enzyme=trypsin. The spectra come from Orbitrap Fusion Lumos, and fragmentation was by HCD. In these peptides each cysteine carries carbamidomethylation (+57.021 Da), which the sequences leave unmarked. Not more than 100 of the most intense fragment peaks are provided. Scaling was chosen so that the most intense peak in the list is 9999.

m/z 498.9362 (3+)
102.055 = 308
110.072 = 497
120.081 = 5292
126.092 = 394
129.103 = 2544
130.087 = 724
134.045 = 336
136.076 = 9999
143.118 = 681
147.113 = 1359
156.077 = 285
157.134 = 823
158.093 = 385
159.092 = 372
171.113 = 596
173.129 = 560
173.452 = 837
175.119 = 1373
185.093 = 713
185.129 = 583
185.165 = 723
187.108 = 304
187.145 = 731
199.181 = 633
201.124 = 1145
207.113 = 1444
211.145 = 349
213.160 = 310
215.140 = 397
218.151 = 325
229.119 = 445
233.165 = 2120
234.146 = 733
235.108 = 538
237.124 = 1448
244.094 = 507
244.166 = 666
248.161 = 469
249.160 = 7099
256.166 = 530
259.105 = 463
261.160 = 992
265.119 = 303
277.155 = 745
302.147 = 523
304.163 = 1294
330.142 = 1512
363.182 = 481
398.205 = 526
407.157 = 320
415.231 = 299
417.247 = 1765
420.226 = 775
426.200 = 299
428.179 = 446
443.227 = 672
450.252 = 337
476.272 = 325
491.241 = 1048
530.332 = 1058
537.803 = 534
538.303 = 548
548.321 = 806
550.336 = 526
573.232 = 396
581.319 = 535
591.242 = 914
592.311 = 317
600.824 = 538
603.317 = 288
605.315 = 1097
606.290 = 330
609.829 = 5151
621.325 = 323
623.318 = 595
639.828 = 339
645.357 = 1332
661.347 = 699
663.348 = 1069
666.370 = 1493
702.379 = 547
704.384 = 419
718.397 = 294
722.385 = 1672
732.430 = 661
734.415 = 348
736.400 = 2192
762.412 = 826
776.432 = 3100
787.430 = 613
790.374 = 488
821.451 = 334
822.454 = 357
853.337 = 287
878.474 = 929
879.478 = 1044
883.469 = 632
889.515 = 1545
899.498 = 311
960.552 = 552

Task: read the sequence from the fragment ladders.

A precursor at m/z 498.9362 with charge 3+ means a neutral mass of 1493.787 Da.

y series, C-terminal residue first, counted from water plus a proton (19.018):
y1 147.113: +128.095 = K
y2 234.146: +87.033 = S
y3 420.226: +186.080 = W
y4 548.321: +128.095 = K
y5 663.348: +115.027 = D
y6 776.432: +113.084 = L/I
y7 889.515: +113.083 = L/I
y8 960.552: +71.037 = A
From the final y ion to the full peptide (MH+): 534.24 = a gap, left open

b ions in order from the N-terminus, measured from a proton (1.007):
b2 277.155: +276.148 = possibly L/I + Y
b? 606.290: +329.135 = a gap, left open

Given the precursor mass, the b ion at 277.155 and the y ion at 960.552 break bonds that are 258.09 apart: tentatively E + E

From these steps alone: <276.148><258.09>ALLDKWSK. Any L could be I.

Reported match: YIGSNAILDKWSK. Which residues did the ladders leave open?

276.148 = YI (calculated 276.147)
258.09 = GSN (calculated 258.096)
Whole peptide: calculated 1493.788 Da, measured 1493.787.

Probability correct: 99%
Peak identities:
Imm-Y 136.076
a2+ 249.160
y11++ 609.829
y6+ 776.432
y1-H2O+ 129.103
y7+ 889.515
GSNA internal 330.142
y12++ 666.370
y1+ 147.113
y5+ 663.348
y4+ 548.321
y3+ 420.226
b2+ 277.155
y2+ 234.146
y1-NH3+ 130.087
y8+ 960.552
y9++ iso1 538.303
y11-H2O++ 600.824
y10++ 581.319
y9++ 537.803
GSN internal 259.105
Imm-W 159.092
b6+ 606.290